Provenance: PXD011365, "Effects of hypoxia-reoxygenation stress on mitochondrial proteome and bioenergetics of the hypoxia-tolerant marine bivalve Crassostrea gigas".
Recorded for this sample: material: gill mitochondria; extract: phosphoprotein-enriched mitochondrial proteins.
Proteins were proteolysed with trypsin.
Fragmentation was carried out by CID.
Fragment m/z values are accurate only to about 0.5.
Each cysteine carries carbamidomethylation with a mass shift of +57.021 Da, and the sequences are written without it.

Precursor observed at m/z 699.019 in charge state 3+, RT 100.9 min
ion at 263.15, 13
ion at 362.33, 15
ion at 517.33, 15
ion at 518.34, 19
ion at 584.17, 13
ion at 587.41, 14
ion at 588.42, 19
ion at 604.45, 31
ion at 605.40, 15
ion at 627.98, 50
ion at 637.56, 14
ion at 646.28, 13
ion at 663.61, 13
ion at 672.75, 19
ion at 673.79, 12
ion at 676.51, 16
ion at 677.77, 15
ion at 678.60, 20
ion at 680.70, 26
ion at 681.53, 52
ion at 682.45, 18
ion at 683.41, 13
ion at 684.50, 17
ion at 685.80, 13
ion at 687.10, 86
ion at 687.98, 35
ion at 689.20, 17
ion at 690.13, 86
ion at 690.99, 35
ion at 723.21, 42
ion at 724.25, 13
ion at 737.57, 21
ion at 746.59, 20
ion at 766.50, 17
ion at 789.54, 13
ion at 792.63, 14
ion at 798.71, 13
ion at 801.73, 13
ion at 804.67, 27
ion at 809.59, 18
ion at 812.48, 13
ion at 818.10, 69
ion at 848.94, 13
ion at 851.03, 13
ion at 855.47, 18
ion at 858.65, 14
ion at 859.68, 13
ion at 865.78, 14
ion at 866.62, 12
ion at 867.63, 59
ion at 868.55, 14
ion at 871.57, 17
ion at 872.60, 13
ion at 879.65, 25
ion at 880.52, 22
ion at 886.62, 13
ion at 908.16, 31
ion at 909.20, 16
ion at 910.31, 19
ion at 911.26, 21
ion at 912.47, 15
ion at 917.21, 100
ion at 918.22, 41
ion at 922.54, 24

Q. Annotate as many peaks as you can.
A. 263.15 -> b2 | 362.33 -> b3 | 587.41 -> y5-NH3 | 604.45 -> y5 | 605.40 -> y5 isotope | 690.13 -> b13^2 | 746.59 -> b14^2 | 789.54 -> y14^2 | 804.67 -> y7 | 818.10 -> y15^2 | 867.63 -> y16^2 | 917.21 -> y17^2

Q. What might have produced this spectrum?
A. VYVVGTAHFSTESLNDVTR
Posterior probability: 0.99

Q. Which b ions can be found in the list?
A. b2, b3, b13 and b14.